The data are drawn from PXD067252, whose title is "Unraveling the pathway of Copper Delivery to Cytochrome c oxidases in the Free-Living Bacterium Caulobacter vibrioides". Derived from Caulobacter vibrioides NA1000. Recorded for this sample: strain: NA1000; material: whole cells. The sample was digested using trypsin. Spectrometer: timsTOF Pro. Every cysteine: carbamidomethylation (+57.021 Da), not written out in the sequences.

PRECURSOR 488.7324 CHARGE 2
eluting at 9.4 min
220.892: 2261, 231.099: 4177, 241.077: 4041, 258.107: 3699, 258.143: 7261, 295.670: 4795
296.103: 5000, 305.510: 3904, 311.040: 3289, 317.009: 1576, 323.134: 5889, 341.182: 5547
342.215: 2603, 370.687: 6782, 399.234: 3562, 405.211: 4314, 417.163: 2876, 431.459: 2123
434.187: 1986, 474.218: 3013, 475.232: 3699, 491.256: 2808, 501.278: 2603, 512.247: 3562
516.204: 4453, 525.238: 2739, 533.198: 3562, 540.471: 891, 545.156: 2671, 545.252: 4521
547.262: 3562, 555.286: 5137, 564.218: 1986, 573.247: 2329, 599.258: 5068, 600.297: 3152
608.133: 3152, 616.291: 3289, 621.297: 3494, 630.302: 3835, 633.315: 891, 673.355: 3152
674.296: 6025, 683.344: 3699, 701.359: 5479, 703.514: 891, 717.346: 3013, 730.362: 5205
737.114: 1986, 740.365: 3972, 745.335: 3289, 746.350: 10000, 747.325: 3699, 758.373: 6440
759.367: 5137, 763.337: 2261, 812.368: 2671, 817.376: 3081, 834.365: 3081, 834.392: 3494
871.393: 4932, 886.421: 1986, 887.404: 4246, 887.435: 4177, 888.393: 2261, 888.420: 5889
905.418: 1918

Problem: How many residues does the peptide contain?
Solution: Its length is 10 residues.

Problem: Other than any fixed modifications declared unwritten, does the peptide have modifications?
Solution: Negative.

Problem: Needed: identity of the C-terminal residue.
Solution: The residue is alanine (A).

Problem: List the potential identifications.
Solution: AAAKTEEGEA
Posterior probability: 99%

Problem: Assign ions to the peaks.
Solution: y3-H2O 258.107 | b4 342.215 | b8-H2O 2+ 370.687 | internal-TEEG 417.163 | y5-H2O 516.204 | b6-NH3 555.286 | a7 673.355 | b7-H2O 683.344 | b7 701.359 | b8-H2O 740.365 | y7-H2O 745.335 | b8 758.373 | y7 763.337 | y8-NH3 817.376 | y8 834.392 | b9 887.404 | y9-NH3 888.393 | y9 905.418

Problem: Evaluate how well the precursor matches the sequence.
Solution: Theoretical m/z = 488.7327, thus error = -0.7 ppm.

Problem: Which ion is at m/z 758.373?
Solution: What appears at m/z 758.373 is b8, namely the first 8 residues (AAAKTEEG), charge 1+.

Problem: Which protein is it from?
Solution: Large ribosomal subunit protein bL21 (rplU, Q9ABB2), residues 162 to 171.